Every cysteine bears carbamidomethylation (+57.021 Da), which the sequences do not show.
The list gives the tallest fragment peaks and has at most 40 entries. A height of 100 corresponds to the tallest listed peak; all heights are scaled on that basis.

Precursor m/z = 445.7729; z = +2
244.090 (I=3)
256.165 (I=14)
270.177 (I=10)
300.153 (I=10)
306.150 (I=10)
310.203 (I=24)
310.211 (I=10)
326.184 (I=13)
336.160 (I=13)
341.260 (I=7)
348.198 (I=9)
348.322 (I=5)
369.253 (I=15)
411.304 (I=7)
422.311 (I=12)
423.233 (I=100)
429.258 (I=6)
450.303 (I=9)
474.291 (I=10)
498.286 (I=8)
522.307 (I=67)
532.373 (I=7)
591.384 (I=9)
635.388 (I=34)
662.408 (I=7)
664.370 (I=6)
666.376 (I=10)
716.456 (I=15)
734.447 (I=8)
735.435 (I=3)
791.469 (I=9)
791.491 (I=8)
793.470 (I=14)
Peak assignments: 326.184 [y3+ +IHG], 423.233 [y4+ +P], 522.307 [y5+ +V], 635.388 [y6+ +L], 734.447 [y7+ +V], 791.469 [y8+ +G], 256.165 [b3+ +VGV], 369.253 [b4+ +L], 450.303 [b5-H2O+], 310.211 [internal LVP]
Suggested sequence: VGVLVPIHG
Conf.: 70%
Next best: VGVIVPIHG (20%)
I/L variants: identical fragment masses.

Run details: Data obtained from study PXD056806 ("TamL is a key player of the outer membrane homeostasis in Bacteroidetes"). The analysed material came from Flavobacterium johnsoniae. Peptides were generated by digestion with trypsin. Note that the instrument was timsTOF Pro.